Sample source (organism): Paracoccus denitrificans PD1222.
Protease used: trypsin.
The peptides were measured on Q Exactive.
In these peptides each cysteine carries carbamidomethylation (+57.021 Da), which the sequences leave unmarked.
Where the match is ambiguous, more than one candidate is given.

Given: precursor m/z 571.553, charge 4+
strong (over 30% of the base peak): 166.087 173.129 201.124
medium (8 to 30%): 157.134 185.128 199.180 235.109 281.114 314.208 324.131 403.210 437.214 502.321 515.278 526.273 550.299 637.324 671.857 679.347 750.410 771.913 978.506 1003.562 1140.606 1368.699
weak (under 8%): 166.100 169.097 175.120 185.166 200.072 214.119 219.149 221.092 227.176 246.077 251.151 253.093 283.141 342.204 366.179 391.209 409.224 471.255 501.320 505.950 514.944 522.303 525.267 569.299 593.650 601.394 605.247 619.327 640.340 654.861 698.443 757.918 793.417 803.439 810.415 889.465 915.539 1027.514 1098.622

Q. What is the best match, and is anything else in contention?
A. SLLADHLPGVHPAPHYALLDF
Conf.: secure, 99%
Other candidates: none close

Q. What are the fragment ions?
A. int(LA-CO) 157.134, y1 166.087, int(PA) 169.097, a2 173.129, int(LA) 185.128, int(LL-CO) 199.180, b2 201.124, int(LL) 227.176, int(YA) 235.109, int(HL) 251.151, int(DH) 253.093, y2 281.114, b3 314.208, int(ADH) 324.131, int(LLD) 342.204, int(DHL) 366.179, int(PGVH) 391.209, int(HPAP) 403.210, int(LADH) 437.214, b15^3 514.944, b16^3 569.299, b13^2 654.861, b7 750.410, b15^2 771.913, b10 1003.562, b11 1140.606

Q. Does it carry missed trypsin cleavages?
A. The peptide contains none.

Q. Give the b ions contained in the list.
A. b2, b3, b7, b10, b11, b13, b15 and b16.